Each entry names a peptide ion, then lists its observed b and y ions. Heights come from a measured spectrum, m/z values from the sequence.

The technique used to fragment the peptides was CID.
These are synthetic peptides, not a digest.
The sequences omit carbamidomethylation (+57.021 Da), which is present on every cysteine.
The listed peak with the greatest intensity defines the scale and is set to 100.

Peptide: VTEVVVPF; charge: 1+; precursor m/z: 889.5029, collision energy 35
peak_mz=330.166 rel=2 annotation=b3
peak_mz=429.234 rel=7 annotation=b4
peak_mz=528.303 rel=31 annotation=b5
peak_mz=627.371 rel=100 annotation=b6
peak_mz=724.424 rel=6 annotation=b7

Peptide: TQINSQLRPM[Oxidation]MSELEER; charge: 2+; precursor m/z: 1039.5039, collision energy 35
peak_mz=546.288 rel=50 annotation=y4
peak_mz=941.516 rel=100 annotation=b8
peak_mz=1137.491 rel=50 annotation=y9
peak_mz=1774.846 rel=50 annotation=b15

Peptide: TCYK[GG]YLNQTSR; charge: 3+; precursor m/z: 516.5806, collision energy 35
peak_mz=175.119 rel=3 annotation=y1
peak_mz=246.132 rel=2 annotation=y4++
peak_mz=262.151 rel=31 annotation=y2
peak_mz=303.154 rel=6 annotation=y5++
peak_mz=334.147 rel=7 annotation=b4++
peak_mz=359.696 rel=8 annotation=y6++
peak_mz=363.199 rel=30 annotation=y3
peak_mz=415.679 rel=9 annotation=b5++
peak_mz=425.149 rel=7 annotation=b3
peak_mz=441.227 rel=11 annotation=y7++
peak_mz=472.221 rel=37 annotation=b6++
peak_mz=491.257 rel=34 annotation=y4
peak_mz=529.242 rel=5 annotation=b7++
peak_mz=562.296 rel=20 annotation=y8++
peak_mz=593.271 rel=11 annotation=b8++
peak_mz=605.300 rel=57 annotation=y5
peak_mz=643.828 rel=100 annotation=y9++
peak_mz=667.287 rel=10 annotation=b4
peak_mz=687.311 rel=2 annotation=b10++
peak_mz=718.384 rel=13 annotation=y6
peak_mz=723.843 rel=3 annotation=y10++
peak_mz=830.350 rel=9 annotation=b5
peak_mz=881.448 rel=5 annotation=y7
peak_mz=943.434 rel=6 annotation=b6

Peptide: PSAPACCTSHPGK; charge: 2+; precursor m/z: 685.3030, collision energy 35
peak_mz=204.134 rel=1 annotation=y2
peak_mz=256.129 rel=9 annotation=b3
peak_mz=301.187 rel=51 annotation=y3
peak_mz=313.666 rel=2 annotation=y6++
peak_mz=353.182 rel=3 annotation=b4
peak_mz=424.219 rel=4 annotation=b5
peak_mz=438.246 rel=2 annotation=y4
peak_mz=473.697 rel=6 annotation=y8++
peak_mz=509.216 rel=4 annotation=y9++
peak_mz=525.278 rel=8 annotation=y5
peak_mz=535.213 rel=3 annotation=b10++
peak_mz=557.742 rel=98 annotation=y10++
peak_mz=584.250 rel=23 annotation=b6
peak_mz=593.261 rel=78 annotation=y11++
peak_mz=612.250 rel=12 annotation=b12++
peak_mz=626.326 rel=11 annotation=y6
peak_mz=636.777 rel=34 annotation=y12++
peak_mz=744.280 rel=3 annotation=b7
peak_mz=786.356 rel=12 annotation=y7
peak_mz=845.328 rel=2 annotation=b8
peak_mz=932.360 rel=5 annotation=b9
peak_mz=946.387 rel=21 annotation=y8
peak_mz=1017.424 rel=12 annotation=y9
peak_mz=1069.419 rel=76 annotation=b10
peak_mz=1114.477 rel=100 annotation=y10
peak_mz=1185.514 rel=4 annotation=y11
peak_mz=1223.493 rel=1 annotation=b12
peak_mz=1272.546 rel=2 annotation=y12

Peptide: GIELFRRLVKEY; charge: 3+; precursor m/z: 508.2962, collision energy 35
peak_mz=171.113 rel=6 annotation=b2
peak_mz=182.081 rel=20 annotation=y1
peak_mz=300.155 rel=1 annotation=b3
peak_mz=404.240 rel=3 annotation=y6++
peak_mz=436.759 rel=11 annotation=b7++
peak_mz=439.219 rel=14 annotation=y3
peak_mz=482.290 rel=76 annotation=y7++
peak_mz=493.301 rel=76 annotation=b8++
peak_mz=538.287 rel=4 annotation=y4
peak_mz=542.835 rel=13 annotation=b9++
peak_mz=555.825 rel=7 annotation=y8++
peak_mz=606.882 rel=100 annotation=b10++
peak_mz=612.367 rel=23 annotation=y9++
peak_mz=651.371 rel=4 annotation=y5
peak_mz=671.404 rel=70 annotation=b11++
peak_mz=676.888 rel=90 annotation=y10++
peak_mz=716.409 rel=1 annotation=b6

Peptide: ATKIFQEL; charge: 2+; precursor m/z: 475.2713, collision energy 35
peak_mz=173.092 rel=18 annotation=b2
peak_mz=261.145 rel=26 annotation=y2
peak_mz=301.187 rel=25 annotation=b3
peak_mz=345.203 rel=6 annotation=b6++
peak_mz=389.203 rel=57 annotation=y3
peak_mz=409.724 rel=100 annotation=b7++
peak_mz=414.271 rel=40 annotation=b4
peak_mz=439.753 rel=11 annotation=y7++
peak_mz=536.271 rel=38 annotation=y4
peak_mz=561.340 rel=66 annotation=b5
peak_mz=649.356 rel=62 annotation=y5
peak_mz=689.398 rel=81 annotation=b6
peak_mz=777.451 rel=58 annotation=y6
peak_mz=818.441 rel=97 annotation=b7
peak_mz=878.498 rel=2 annotation=y7

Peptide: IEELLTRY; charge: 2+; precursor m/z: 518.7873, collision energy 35
peak_mz=182.081 rel=27 annotation=y1
peak_mz=243.134 rel=57 annotation=b2
peak_mz=338.182 rel=20 annotation=y2
peak_mz=372.177 rel=35 annotation=b3
peak_mz=397.724 rel=2 annotation=y6++
peak_mz=428.250 rel=100 annotation=b7++
peak_mz=439.230 rel=64 annotation=y3
peak_mz=462.245 rel=4 annotation=y7++
peak_mz=485.261 rel=33 annotation=b4
peak_mz=552.314 rel=56 annotation=y4
peak_mz=598.345 rel=25 annotation=b5
peak_mz=665.398 rel=31 annotation=y5
peak_mz=699.392 rel=6 annotation=b6
peak_mz=794.441 rel=98 annotation=y6
peak_mz=855.493 rel=70 annotation=b7
peak_mz=923.483 rel=9 annotation=y7

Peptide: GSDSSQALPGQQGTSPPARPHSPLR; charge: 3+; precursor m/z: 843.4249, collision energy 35
peak_mz=564.325 rel=4 annotation=y10++
peak_mz=607.841 rel=1 annotation=y11++
peak_mz=633.247 rel=2 annotation=b7
peak_mz=686.876 rel=2 annotation=y13++
peak_mz=746.332 rel=9 annotation=b8
peak_mz=750.905 rel=2 annotation=y14++
peak_mz=814.934 rel=2 annotation=y15++
peak_mz=891.972 rel=100 annotation=y17++
peak_mz=948.514 rel=20 annotation=y18++
peak_mz=984.032 rel=14 annotation=y19++
peak_mz=1028.464 rel=1 annotation=b11
peak_mz=1048.061 rel=4 annotation=y20++
peak_mz=1091.577 rel=3 annotation=y21++